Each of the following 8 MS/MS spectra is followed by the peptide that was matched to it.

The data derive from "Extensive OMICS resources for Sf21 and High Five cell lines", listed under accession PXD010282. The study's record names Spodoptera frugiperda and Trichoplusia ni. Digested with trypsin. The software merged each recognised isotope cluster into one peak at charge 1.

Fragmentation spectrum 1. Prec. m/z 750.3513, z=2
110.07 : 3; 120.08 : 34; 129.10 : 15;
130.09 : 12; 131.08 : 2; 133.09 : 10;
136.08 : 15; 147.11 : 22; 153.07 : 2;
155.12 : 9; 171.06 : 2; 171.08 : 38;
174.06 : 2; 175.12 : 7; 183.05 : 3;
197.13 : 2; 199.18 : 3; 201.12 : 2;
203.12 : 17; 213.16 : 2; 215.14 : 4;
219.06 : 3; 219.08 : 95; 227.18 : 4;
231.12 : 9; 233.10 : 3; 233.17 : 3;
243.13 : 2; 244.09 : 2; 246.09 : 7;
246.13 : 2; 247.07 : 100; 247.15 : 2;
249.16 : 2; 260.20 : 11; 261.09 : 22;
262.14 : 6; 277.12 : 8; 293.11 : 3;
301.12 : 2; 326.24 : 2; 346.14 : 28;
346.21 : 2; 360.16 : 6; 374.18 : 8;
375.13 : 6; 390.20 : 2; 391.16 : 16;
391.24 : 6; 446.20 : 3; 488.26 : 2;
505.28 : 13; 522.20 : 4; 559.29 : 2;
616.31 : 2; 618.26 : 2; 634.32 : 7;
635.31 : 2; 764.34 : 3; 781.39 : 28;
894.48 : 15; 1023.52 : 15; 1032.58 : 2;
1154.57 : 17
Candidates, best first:
1. DMVMEIFENMLK - confident
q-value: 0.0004
Precursor neutral mass: 1498.688 Da
Explained peaks: Imm-F at 120.08; y1-H2O at 129.10; y1-NH3 at 130.09; y1 at 147.11; int. MV-CO at 203.12; int. EI-CO at 215.14; a2 at 219.08; int. MV at 231.12; int. ME-CO at 233.10; int. EI at 243.13; int. EN at 244.09; int. NM at 246.09; b2 at 247.07; y2 at 260.20; int. ME at 261.09; int. FE at 277.12; b3 at 346.14; int. VME at 360.16; int. MEI at 374.18; int. ENM at 375.13; int. EIF at 390.20; int. FEN at 391.16; y3 at 391.24; y4-NH3 at 488.26; y4 at 505.28; int. FENM at 522.20; y5-H2O at 616.31; y5 at 634.32; y6 at 781.39; y7 at 894.48; y8 at 1023.52; y9 at 1154.57

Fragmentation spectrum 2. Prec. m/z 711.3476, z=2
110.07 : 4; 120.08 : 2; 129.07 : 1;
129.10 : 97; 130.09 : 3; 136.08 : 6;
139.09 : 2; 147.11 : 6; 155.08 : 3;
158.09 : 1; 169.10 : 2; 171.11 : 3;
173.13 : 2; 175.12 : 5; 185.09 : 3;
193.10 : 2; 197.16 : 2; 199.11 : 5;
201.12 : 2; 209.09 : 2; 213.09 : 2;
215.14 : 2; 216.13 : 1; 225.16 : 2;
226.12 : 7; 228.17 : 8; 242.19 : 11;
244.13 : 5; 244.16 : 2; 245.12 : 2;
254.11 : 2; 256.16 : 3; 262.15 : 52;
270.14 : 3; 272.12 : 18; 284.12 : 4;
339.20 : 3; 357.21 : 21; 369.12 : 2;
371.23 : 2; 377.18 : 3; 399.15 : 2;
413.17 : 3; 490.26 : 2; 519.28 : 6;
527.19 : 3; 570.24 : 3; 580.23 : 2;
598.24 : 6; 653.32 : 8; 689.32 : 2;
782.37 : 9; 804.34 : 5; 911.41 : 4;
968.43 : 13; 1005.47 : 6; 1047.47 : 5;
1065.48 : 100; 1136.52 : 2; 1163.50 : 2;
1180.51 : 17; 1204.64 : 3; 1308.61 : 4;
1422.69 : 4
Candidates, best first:
1. IKDPGEEYLDSR - confident
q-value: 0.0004
Precursor neutral mass: 1420.681 Da
Explained peaks: Imm-Y at 136.08; int. PG at 155.08; y1-NH3 at 158.09; y1 at 175.12; int. DP-CO at 185.09; int. DP at 213.09; int. KD-CO at 216.13; b2-NH3 at 225.16; b2 at 242.19; int. KD at 244.13; y2-NH3 at 245.12; y2 at 262.15; int. PGE at 284.12; b3-H2O at 339.20; b3 at 357.21; y3 at 377.18; int. DPGE at 399.15; int. PGEE at 413.17; y4 at 490.26; y5 at 653.32; int. PGEEYL at 689.32; y6 at 782.37; y7 at 911.41; y8 at 968.43; y9-H2O at 1047.47; y9 at 1065.48; y10 at 1180.51; y11 at 1308.61

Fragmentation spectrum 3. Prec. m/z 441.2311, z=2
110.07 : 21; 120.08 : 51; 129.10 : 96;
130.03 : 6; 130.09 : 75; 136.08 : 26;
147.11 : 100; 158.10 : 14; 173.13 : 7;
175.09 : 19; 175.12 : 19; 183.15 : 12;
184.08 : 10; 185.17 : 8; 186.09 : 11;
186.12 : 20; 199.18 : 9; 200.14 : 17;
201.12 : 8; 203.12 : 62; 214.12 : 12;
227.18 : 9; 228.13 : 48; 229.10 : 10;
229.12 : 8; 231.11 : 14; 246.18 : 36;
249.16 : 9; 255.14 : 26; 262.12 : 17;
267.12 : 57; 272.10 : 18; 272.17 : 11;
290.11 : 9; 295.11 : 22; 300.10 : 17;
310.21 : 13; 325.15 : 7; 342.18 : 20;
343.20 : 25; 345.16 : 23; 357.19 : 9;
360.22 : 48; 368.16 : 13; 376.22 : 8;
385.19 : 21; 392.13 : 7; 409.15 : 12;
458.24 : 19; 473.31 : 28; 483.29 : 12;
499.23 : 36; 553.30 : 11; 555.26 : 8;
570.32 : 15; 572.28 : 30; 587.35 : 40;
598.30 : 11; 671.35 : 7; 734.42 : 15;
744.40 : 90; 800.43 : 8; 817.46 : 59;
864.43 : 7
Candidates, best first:
1. M(+15.99)FNINVK - confident
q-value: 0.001
Precursor neutral mass: 880.448 Da
Explained peaks: Imm-F at 120.08; y1-H2O at 129.10; y1-NH3 at 130.09; y1 at 147.11; b2-CH4SO at 231.11; y2 at 246.18; a2 at 267.12; b2 at 295.11; int. NIN at 342.18; y3-NH3 at 343.20; b3-CH4SO at 345.16; y3 at 360.22; b3-NH3 at 392.13; b3 at 409.15; b4-CH4SO at 458.24; y4 at 473.31; y5-NH3 at 570.32; b5-CH4SO at 572.28; y5 at 587.35; b6-CH4SO at 671.35; y6 at 734.42

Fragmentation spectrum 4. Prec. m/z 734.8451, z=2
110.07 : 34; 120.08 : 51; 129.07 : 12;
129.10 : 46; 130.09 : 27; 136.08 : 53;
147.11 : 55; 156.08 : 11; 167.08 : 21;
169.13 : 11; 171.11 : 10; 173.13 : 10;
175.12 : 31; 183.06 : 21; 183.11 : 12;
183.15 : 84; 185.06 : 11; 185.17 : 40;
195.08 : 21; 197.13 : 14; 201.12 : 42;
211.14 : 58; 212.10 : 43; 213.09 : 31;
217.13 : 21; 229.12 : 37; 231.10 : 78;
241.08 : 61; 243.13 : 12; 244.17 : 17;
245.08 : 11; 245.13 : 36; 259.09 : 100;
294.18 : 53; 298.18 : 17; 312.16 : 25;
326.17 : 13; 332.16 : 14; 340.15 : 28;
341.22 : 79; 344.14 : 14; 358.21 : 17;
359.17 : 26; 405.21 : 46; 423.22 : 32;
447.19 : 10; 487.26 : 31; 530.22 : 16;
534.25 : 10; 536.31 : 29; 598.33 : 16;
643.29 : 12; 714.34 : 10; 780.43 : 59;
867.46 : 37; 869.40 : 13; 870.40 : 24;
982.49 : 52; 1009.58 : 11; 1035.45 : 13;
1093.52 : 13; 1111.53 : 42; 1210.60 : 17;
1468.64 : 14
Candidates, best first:
1. EEVEDSPFIEFK - confident
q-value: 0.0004
Precursor neutral mass: 1467.676 Da
Explained peaks: Imm-F at 120.08; y1-H2O at 129.10; y1-NH3 at 130.09; y1 at 147.11; int. EV-CO at 201.12; int. PF-CO at 217.13; int. EV at 229.12; a2 at 231.10; b2-H2O at 241.08; int. IE at 243.13; int. ED at 245.08; int. PF at 245.13; b2 at 259.09; y2 at 294.18; int. SPF at 332.16; b3-H2O at 340.15; int. VED at 344.14; int. PFI at 358.21; y3-H2O at 405.21; y3 at 423.22; int. DSPF at 447.19; int. PFIE at 487.26; y4 at 536.31; y6 at 780.43; y7 at 867.46; y8 at 982.49; y9-H2O at 1093.52; y9 at 1111.53; y10 at 1210.60

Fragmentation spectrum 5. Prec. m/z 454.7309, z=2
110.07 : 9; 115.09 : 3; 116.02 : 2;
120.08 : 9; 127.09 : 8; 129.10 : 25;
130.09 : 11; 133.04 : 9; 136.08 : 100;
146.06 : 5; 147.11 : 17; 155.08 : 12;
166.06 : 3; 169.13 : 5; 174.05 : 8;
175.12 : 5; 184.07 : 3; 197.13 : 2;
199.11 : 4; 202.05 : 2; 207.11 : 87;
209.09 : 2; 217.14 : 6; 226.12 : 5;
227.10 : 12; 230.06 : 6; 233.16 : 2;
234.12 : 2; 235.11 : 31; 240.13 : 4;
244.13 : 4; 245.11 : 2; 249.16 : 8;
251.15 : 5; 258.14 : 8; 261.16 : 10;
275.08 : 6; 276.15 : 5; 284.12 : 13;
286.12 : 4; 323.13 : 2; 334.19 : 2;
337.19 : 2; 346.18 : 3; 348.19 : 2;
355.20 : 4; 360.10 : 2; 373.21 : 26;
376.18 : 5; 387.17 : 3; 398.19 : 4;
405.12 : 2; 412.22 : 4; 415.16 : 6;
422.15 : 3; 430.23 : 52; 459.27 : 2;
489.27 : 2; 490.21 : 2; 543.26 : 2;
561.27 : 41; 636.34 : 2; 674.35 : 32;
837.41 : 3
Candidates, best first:
1. AYIMGPEK - confident
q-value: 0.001
Precursor neutral mass: 907.447 Da
Explained peaks: int. GP-CO at 127.09; y1-H2O at 129.10; y1-NH3 at 130.09; Imm-Y at 136.08; y1 at 147.11; int. GP at 155.08; int. PE-CO at 199.11; a2 at 207.11; int. PE-H2O at 209.09; int. PE at 227.10; b2 at 235.11; y2-H2O at 258.14; y2 at 276.15; int. GPE at 284.12; int. MGP at 286.12; b3 at 348.19; y3-H2O at 355.20; y3 at 373.21; y4-H2O at 412.22; int. MGPE at 415.16; y4 at 430.23; y5-H2O at 543.26; y5 at 561.27; y6 at 674.35; y7 at 837.41

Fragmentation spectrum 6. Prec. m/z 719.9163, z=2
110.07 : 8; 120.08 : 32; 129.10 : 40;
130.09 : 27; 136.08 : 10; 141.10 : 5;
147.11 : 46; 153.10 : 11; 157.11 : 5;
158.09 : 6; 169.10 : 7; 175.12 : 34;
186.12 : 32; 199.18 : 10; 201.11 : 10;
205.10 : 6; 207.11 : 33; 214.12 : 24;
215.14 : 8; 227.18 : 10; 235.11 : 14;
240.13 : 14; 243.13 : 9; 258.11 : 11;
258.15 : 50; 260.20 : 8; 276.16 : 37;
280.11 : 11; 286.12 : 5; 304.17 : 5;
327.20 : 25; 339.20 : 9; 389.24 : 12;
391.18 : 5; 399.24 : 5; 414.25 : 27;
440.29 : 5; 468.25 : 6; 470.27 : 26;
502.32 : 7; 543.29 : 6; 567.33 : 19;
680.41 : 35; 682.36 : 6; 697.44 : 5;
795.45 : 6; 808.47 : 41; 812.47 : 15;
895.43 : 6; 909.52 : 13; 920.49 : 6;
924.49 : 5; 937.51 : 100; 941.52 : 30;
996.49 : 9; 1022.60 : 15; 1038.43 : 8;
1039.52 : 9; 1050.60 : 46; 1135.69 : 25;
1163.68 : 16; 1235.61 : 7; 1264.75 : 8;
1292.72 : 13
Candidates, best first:
1. RELAPLQELIEK - confident
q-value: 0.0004
Precursor neutral mass: 1437.818 Da
Explained peaks: y1-H2O at 129.10; y1-NH3 at 130.09; int. AP-CO at 141.10; y1 at 147.11; int. AP at 169.10; int. LI-CO at 199.18; int. EL-CO at 215.14; int. LI at 227.18; int. EL at 243.13; int. QE at 258.11; y2-H2O at 258.15; y2 at 276.16; int. PLQ at 339.20; y3 at 389.24; b3 at 399.24; int. PLQE at 468.25; b4 at 470.27; y4 at 502.32; b5 at 567.33; b6 at 680.41; b7 at 808.47; a8 at 909.52; b8-NH3 at 920.49; b8 at 937.51; a9 at 1022.60; b9 at 1050.60; a10 at 1135.69; b10 at 1163.68; b11 at 1292.72

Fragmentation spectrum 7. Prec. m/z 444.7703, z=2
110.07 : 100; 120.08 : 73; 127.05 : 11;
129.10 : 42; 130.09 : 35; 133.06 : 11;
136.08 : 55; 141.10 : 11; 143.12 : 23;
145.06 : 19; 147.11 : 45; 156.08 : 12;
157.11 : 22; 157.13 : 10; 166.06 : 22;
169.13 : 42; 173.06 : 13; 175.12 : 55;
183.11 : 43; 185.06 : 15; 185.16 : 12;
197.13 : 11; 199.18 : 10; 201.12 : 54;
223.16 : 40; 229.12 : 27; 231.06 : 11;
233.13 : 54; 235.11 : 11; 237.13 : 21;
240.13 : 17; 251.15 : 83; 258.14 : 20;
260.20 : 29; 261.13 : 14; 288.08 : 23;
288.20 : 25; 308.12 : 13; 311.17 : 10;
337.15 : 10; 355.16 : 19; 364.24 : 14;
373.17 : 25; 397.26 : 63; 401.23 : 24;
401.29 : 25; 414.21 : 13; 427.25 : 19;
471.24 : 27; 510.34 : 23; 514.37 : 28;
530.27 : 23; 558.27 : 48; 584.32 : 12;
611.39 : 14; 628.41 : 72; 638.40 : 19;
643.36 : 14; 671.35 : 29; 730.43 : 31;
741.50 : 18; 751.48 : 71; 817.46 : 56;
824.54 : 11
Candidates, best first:
1. M(+15.99)LNLLLR - confident
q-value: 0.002
Precursor neutral mass: 887.526 Da
Explained peaks: y1-H2O at 157.11; y1 at 175.12; b2-CH4SO at 197.13; a2 at 233.13; b2 at 261.13; y2 at 288.20; b3-CH4SO at 311.17; y3 at 401.29; y4 at 514.37; y5-NH3 at 611.39; y5 at 628.41; y6 at 741.50

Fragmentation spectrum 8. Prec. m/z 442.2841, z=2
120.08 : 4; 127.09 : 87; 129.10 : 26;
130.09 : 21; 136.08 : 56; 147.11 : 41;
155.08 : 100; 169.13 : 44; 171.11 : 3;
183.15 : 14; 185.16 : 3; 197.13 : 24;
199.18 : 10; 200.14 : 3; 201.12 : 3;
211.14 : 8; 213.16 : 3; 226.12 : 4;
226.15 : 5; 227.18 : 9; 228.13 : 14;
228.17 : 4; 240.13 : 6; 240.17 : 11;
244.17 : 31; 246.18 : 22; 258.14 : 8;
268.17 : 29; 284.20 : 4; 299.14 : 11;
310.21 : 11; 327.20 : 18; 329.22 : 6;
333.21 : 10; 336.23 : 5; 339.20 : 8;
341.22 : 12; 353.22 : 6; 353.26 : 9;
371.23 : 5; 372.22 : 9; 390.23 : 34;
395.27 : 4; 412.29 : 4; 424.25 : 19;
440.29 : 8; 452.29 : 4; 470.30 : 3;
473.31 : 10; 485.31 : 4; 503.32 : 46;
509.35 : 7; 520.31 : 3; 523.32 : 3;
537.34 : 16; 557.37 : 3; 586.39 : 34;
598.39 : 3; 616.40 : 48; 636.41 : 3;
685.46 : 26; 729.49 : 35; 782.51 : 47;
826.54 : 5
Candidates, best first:
1. GPLLLGSVK - confident
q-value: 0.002
Precursor neutral mass: 882.554 Da
Explained peaks: a2 at 127.09; y1-H2O at 129.10; y1-NH3 at 130.09; y1 at 147.11; b2 at 155.08; int. LG at 171.11; int. PL-CO at 183.15; int. LL-CO at 199.18; int. PL at 211.14; int. LL at 227.18; y2-H2O at 228.17; int. LGS-H2O at 240.13; a3 at 240.17; y2 at 246.18; int. LGS at 258.14; b3 at 268.17; int. LLG at 284.20; y3 at 333.21; int. LLGS at 371.23; y4-H2O at 372.22; y4 at 390.23; y5-H2O at 485.31; y5 at 503.32; y6-H2O at 598.39; y6 at 616.40; y7 at 729.49; y8 at 826.54